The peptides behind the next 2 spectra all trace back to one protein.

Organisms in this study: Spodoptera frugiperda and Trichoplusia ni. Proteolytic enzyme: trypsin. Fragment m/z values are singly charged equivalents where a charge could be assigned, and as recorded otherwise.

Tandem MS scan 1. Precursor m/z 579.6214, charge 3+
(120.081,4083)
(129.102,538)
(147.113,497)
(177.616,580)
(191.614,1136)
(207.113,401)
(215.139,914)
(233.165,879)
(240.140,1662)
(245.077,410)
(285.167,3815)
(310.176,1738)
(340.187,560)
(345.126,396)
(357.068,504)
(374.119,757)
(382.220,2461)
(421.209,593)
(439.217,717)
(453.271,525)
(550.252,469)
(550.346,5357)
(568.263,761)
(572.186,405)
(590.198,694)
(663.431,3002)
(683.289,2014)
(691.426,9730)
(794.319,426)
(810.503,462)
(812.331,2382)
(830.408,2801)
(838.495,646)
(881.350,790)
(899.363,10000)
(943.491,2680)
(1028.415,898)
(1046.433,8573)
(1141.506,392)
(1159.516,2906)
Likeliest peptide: RGAPPVLFSEDEEYK
Chance of being right: 0.99
Labelled peaks: {"120.081": "Imm-F", "129.102": "y1-H2O", "147.113": "y1", "191.614": "b4++", "240.140": "b5++", "245.077": "internal ED", "285.167": "b3", "310.176": "y2", "374.119": "internal EDE", "382.220": "b4", "421.209": "y3-H2O", "439.217": "y3", "550.252": "y4-H2O", "568.263": "y4", "663.431": "a7", "683.289": "y5", "691.426": "b7", "794.319": "y6-H2O", "810.503": "a8", "812.331": "y6", "838.495": "b8", "881.350": "y7-H2O", "899.363": "y7", "1028.415": "y8-H2O", "1046.433": "y8", "1141.506": "y9-H2O", "1159.516": "y9"}

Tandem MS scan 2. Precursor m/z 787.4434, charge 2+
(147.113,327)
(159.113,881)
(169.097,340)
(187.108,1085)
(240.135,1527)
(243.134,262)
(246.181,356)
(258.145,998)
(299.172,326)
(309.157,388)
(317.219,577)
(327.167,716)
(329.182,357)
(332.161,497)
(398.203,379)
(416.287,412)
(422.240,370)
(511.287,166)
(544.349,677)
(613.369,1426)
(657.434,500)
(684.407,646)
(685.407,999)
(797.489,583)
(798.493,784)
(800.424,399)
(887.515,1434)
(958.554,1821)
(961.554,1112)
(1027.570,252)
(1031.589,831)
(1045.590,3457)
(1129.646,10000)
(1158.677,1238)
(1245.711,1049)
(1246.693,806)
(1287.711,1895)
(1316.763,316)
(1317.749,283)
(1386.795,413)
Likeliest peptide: GSLASLSATELGAVAVK
Chance of being right: 0.99
Labelled peaks: {"147.113": "y1", "240.135": "b3-H2O", "246.181": "y2", "258.145": "b3", "299.172": "internal GAVA", "317.219": "y3", "329.182": "b4", "398.203": "b5-H2O", "416.287": "y4", "511.287": "b6-H2O", "544.349": "y6", "657.434": "y7", "887.515": "y9", "958.554": "y10", "1027.570": "y11-H2O", "1045.590": "y11", "1158.677": "y12", "1245.711": "y13"}

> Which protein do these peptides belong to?
acetyl-CoA C-acetyltransferase (LOC113498020, A0A7E5VZE2, Trichoplusia ni).

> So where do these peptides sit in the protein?
GSLASLSATELGAVAVK (51-67), RGAPPVLFSEDEEYK (238-252).

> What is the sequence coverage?
In residues: 32 of 422, or 8%.